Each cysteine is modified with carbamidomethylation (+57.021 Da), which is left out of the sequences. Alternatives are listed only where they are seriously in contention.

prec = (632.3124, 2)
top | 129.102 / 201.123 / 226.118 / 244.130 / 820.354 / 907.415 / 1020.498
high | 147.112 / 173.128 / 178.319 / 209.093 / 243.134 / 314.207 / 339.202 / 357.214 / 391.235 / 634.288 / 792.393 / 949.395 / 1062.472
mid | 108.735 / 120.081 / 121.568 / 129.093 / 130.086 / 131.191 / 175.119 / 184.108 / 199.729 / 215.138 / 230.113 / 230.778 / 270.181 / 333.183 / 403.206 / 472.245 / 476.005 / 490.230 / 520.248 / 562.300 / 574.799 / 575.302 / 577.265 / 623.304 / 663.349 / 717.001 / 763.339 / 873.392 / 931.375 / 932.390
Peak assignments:
147.112,y1
391.235,y3
562.300,y5
663.349,y6
792.393,y7
907.415,y8
1020.498,y9
574.799,y10++
244.130,b2
357.214,b3
472.245,b4
873.392,b8
129.102,y1-H2O
130.086,y1-NH3
226.118,b2-H2O
339.202,b3-H2O
623.304,p-H2O++
120.081,immonium F
575.302,y10++ isotope
Peptide matches:
  DKLDETGNPFK, near certain
Mass error: -3.2 ppm
Share of listed intensity explained: 53%
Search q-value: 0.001
Neutral mass: 1262.610 Da
Residues whose order the peaks leave open: G7-N8, P9-F10
Probable second peptide in the scan: SLLEGEGSSGGGGR, 2+, precursor 631.80. Ions: y1 175.119, b2 201.123, b3 314.207, y5 403.206, y7 577.265, y8 634.288, y9 763.339, y10 820.354, y11 949.395

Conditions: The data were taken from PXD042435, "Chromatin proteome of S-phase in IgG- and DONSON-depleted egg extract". The sample was prepared from Xenopus laevis. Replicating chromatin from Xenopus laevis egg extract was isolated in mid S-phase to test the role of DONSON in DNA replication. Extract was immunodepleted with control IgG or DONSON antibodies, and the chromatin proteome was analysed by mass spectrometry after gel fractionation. The sample: material: egg extract replicating chromatin; fraction: band 04. The enzyme used for digestion was trypsin. Mass spectrometer used: Orbitrap Fusion Lumos.